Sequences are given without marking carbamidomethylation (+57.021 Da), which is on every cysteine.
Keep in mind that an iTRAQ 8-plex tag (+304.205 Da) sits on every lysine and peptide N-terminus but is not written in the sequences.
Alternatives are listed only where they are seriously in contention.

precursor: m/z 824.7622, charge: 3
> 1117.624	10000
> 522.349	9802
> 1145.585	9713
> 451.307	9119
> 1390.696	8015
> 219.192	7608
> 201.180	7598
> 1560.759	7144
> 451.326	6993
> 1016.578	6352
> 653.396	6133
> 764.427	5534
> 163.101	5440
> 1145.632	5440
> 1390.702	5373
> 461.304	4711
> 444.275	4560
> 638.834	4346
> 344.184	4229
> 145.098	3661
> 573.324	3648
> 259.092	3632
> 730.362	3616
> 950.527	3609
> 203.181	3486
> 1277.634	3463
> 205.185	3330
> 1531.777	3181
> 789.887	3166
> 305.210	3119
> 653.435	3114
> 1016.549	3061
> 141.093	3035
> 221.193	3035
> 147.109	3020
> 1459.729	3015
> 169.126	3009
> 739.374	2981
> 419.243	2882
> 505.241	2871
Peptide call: RPVTEEEMNSTLQMAK
ID confidence: 99%
Mods: only the fixed ones
Formula: C90[13C]14H178N28[15N]2O34S2
Calculated mass: 2471.2974 Da
Precursor error: -13.2 ppm
Intensity explained: 46%
Fragment matches: 444.275: b5^2; 451.326: y1; 522.349: y2; 573.324: b7^2; 638.834: b8^2; 653.396: y3; 730.362: b10-H2O^2; 739.374: b10^2; 764.427: y4-NH3; 789.887: b11^2; 1016.578: b6; 1117.624: a7; 1145.632: b7; 1390.696: b9; 1459.729: b10-H2O; 1560.759: b11-H2O

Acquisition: Derived from Arachis hypogaea. Digestion of the proteins employed trypsin. Measurements were performed with TripleTOF 5600 as the instrument.